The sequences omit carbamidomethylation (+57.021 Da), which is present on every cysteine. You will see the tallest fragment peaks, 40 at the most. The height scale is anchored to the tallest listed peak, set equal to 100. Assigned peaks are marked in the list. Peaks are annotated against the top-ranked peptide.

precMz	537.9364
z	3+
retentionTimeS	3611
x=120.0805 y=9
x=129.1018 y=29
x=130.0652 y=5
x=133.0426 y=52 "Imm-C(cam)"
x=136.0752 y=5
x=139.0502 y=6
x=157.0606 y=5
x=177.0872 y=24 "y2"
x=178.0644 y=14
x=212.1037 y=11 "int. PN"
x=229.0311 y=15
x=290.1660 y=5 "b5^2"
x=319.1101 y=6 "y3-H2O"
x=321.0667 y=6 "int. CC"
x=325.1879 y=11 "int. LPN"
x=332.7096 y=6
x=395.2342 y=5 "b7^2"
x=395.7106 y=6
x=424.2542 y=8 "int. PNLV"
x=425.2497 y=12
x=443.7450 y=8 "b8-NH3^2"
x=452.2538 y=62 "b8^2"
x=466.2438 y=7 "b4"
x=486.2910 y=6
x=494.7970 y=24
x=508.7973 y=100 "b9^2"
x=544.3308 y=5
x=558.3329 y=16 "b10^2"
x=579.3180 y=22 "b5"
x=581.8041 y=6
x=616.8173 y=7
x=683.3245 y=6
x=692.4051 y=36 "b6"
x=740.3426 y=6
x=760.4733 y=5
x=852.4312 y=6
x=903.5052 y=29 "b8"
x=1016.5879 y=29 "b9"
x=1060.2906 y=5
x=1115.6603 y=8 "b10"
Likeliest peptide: KAHEILPNLVCCSA [secure, 99%]
PTMs: only the fixed ones
Formula: C68H114N20O21S2
Bonds covered: 8 of 13
From protein: T-complex protein 1 subunit theta (CCT8, P50990)
Taxon: Homo sapiens
Residues the ladder does not order: K1-E4, S13-A14

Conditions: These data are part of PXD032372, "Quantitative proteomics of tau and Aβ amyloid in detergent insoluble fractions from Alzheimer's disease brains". Material from Homo sapiens was analysed. Sample details: material: frontal cortex; clinical group: Alzheimer's disease. Digestion of the proteins employed Lys-N. Recorded with HCD fragmentation (instrument: Orbitrap Eclipse).